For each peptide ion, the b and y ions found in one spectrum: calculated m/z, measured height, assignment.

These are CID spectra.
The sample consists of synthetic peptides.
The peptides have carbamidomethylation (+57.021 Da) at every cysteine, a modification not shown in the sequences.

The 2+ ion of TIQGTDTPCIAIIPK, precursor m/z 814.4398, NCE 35
244.166	15	y2
343.198	5	b3
357.250	26	y3
400.219	2	b4
407.746	1	y7^2
456.273	2	y8^2
470.334	4	y4
501.267	3	b5
506.797	1	y9^2
541.371	12	y5
564.310	1	y10^2
614.834	1	y11^2
616.294	7	b6
643.345	1	y12^2
654.455	2	y6
707.374	100	y13^2
717.341	14	b7
763.916	1	y14^2
814.394	1	b8
814.486	1	y7
911.538	54	y8
974.425	1	b9
1012.586	20	y9
1087.509	6	b10
1127.613	21	y10
1158.546	4	b11
1228.661	7	y11
1271.630	26	b12
1285.682	25	y12
1384.714	34	b13
1413.741	3	y13
1481.767	1	b14

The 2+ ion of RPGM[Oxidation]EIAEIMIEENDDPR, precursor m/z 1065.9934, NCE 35
311.183	1	b3
387.199	1	y3
502.226	1	y4
507.258	2	b9^2
559.743	1	y9^2
587.261	1	b5
616.269	2	y5
616.285	2	y10^2
629.320	1	b11^2
680.806	1	y11^2
693.841	1	b12^2
700.345	2	b6
716.325	1	y12^2
745.311	5	y6
758.363	1	b13^2
771.382	1	b7
772.867	1	y13^2
815.384	1	b14^2
837.388	2	y14^2
874.354	3	y7
900.424	5	b8
910.906	1	y15^2
930.411	3	b16^2
939.416	2	y16^2
978.938	2	b17^2
987.438	2	y8
987.943	2	y17^2
1013.508	3	b9
1144.549	2	b10
1231.562	2	y10
1257.633	1	b11
1360.605	1	y11
1386.676	3	b12
1431.642	1	y12
1515.718	3	b13
1544.726	1	y13
1629.761	1	b14
1744.788	6	b15
1859.815	100	b16
1877.826	11	y16
1956.868	1	b17
1974.878	1	y17

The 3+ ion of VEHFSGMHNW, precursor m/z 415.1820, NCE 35
205.097	29	y1
228.603	1	y3^2
229.118	7	b2
257.126	3	b4^2
294.123	1	y4^2
300.642	23	b5^2
319.140	12	y2
322.634	8	y5^2
329.153	4	b6^2
366.150	23	y6^2
366.177	23	b3
394.673	20	b7^2
439.684	10	y7^2
456.199	9	y3
463.203	29	b8^2
508.214	15	y8^2
513.246	5	b4
520.224	100	b9^2
572.735	71	y9^2
587.240	10	y4
600.278	6	b5
644.261	27	y5
657.299	3	b6
731.293	8	y6
788.340	4	b7
878.361	2	y7
925.398	1	b8

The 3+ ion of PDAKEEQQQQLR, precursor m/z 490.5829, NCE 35
144.605	1	y2^2
175.119	5	y1
206.613	1	b4^2
208.634	1	y3^2
213.087	11	b2
271.134	1	b5^2
272.664	1	y4^2
284.124	5	b3
288.203	10	y2
335.656	2	b6^2
336.693	2	y5^2
399.685	9	b7^2
400.722	4	y6^2
412.219	3	b4
416.262	24	y3
463.714	12	b8^2
465.244	3	y7^2
527.744	9	b9^2
529.765	1	y8^2
541.262	3	b5
544.320	35	y4
591.773	5	b10^2
593.812	10	y9^2
629.331	77	y10^2
670.304	8	b6
672.379	18	y5
686.844	100	y11^2
798.363	5	b7
800.437	3	y6
926.421	2	b8
929.480	2	y7
1054.480	1	b9
1058.522	2	y8
1182.539	1	b10
1186.617	1	y9

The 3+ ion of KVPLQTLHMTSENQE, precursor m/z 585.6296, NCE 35
228.171	1	b2
276.119	3	y2
283.687	1	b5^2
325.223	1	b3
334.211	1	b6^2
390.162	4	y3
438.307	2	b4
459.282	2	b8^2
488.195	3	y8^2
519.205	2	y4
524.802	3	b9^2
544.737	2	y9^2
566.366	3	b5
575.326	15	b10^2
595.261	1	y10^2
606.237	1	y5
618.842	11	b11^2
659.291	2	y11^2
667.414	2	b6
683.363	42	b12^2
707.284	1	y6
740.385	42	b13^2
764.359	4	y13^2
780.498	2	b7
804.414	100	b14^2
813.893	4	y14^2
838.325	1	y7
917.557	1	b8
975.384	1	y8
1048.597	1	b9
1149.645	1	b10
1189.515	1	y10
1236.677	1	b11
1365.719	1	b12
1479.762	1	b13

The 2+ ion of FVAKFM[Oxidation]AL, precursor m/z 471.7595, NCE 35
203.139	3	y2
247.144	36	b2
313.173	1	y5^2
318.181	3	b3
350.174	1	y3
370.694	1	b6^2
398.225	1	y7^2
406.212	20	b7^2
446.276	2	b4
497.243	3	y4
593.345	1	b5
625.338	5	y5
696.375	100	y6
740.380	6	b6
795.443	2	y7
811.417	10	b7

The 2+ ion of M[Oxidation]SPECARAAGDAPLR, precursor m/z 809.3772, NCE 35
235.075	1	b2
288.203	1	y2
332.127	1	b3
350.193	1	y7^2
385.256	3	y3
424.673	1	b7^2
456.293	100	y4
460.192	1	b8^2
461.170	1	b4
463.762	1	y9^2
499.281	1	y10^2
524.221	1	b10^2
571.320	1	y5
579.296	8	y11^2
617.253	1	b12^2
621.201	2	b5
628.341	3	y6
643.817	1	y12^2
692.238	5	b6
692.344	5	y13^2
699.378	2	y7
722.321	2	b14^2
770.416	5	y8
848.339	2	b7
919.376	1	b8
926.517	1	y9
990.413	1	b9
997.554	1	y10
1047.435	1	b10
1162.462	92	b11
1233.499	4	b12
1330.551	1	b13
1383.680	1	y13
1443.635	2	b14
1470.712	1	y14

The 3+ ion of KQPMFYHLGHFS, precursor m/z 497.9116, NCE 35
224.103	1	y4^2
243.131	1	b4^2
253.118	7	y2
257.161	3	b2
316.665	1	b5^2
349.174	5	y6^2
354.214	1	b3
390.177	1	y3
398.197	1	b6^2
430.706	2	y7^2
447.199	8	y4
466.726	13	b7^2
485.254	1	b4
504.240	2	y8^2
523.268	4	b8^2
551.779	3	b9^2
560.283	10	y5
569.761	3	y9^2
618.287	100	y10^2
620.308	43	b10^2
632.323	3	b5
682.316	9	y11^2
697.342	6	y6
795.386	4	b6
860.405	2	y7
932.445	1	b7
1007.473	4	y8
1045.529	1	b8
1102.550	1	b9
1138.514	1	y9
1235.567	1	y10

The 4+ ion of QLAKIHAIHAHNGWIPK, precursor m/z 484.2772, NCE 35
147.113	5	y1
179.128	1	y3^2
221.145	1	b4^2
231.147	1	b6^3
242.150	3	b2
244.166	51	y2
254.826	2	b7^3
272.168	3	y4^2
284.489	1	y7^3
292.520	1	b8^3
308.168	1	y8^3
313.187	2	b3
338.207	6	b9^3
346.216	2	b6^2
353.854	5	y9^3
357.250	15	y3
357.700	15	y6^2
391.549	3	y10^3
407.572	17	b11^3
415.228	18	y11^3
426.230	33	y7^2
438.277	7	b8^2
441.282	8	b4
445.586	7	b12^3
460.914	31	y12^3
461.748	31	y8^2
498.609	50	y13^3
506.806	8	b9^2
530.278	27	y9^2
541.307	16	y14^3
542.325	6	b10^2
543.329	17	y4
554.366	6	b5
564.314	4	b15^3
564.986	100	y15^3
586.820	28	y10^2
596.665	13	b16^3
600.350	22	y5
610.854	5	b11^2
622.338	56	y11^2
667.876	1	b12^2
690.868	15	y12^2
696.386	2	b13^2
714.393	40	y6
747.410	6	y13^2
789.426	5	b14^2
811.457	1	y14^2
851.452	3	y7
875.546	1	b8
894.494	1	b16^2
922.489	2	y8
1059.548	1	y9
1172.632	1	y10